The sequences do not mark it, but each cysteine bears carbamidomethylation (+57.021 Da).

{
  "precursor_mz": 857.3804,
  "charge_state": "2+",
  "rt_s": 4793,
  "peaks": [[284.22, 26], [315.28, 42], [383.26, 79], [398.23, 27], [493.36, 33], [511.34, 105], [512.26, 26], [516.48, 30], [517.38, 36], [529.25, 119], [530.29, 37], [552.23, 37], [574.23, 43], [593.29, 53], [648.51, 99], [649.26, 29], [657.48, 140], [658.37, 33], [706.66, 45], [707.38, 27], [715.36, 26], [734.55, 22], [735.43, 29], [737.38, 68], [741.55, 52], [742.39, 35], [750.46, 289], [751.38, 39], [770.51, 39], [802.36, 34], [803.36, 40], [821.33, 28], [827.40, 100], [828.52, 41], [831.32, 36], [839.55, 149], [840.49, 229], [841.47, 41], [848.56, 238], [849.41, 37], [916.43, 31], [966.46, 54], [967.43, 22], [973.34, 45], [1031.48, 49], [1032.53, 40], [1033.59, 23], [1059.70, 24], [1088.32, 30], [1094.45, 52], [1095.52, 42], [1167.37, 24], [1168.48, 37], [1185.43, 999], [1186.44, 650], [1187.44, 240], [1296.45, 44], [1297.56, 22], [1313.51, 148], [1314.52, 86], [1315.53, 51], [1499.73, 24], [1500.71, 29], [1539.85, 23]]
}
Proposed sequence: TISVQPDGNSYDMMR
Reliability: 99%
Not ruled out: none close
Chemical formula: C70H112N20O26S2; Precursor error: -2.1 ppm; Bond coverage: 9 of 14; Measured neutral mass: 1712.746 Da
Identified fragments: 1185.43 y10 | 1186.44 y10 13C | 750.46 y13 2+ | 848.56 prec-H2O 2+ | 1313.51 y11 | 657.48 y11 2+ | 529.25 b5 | 511.34 b5-H2O | 648.51 y11-H2O 2+ | 1314.52 y11 13C | 383.26 b4-H2O | 593.29 y10 2+ | 973.34 y8 | 1296.45 y11-NH3 | 552.23 y4 | 530.29 b5 13C | 1168.48 y10-NH3 | 802.36 y6 | 916.43 y7 | 1088.32 y9 | 284.22 b3-H2O | 715.36 y5 | 1167.37 y10-H2O | 1499.73 y13 | 1297.56 y11-NH3 13C

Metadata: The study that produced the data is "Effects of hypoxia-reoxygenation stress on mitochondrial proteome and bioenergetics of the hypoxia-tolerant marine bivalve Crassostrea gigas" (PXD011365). Sample: Magallana gigas. Sample conditions: material: gill mitochondria; extract: phosphoprotein-enriched mitochondrial proteins. Proteins were proteolysed with trypsin. Precursors were fragmented using CID. The fragment scans are low resolution (about ±0.5 m/z).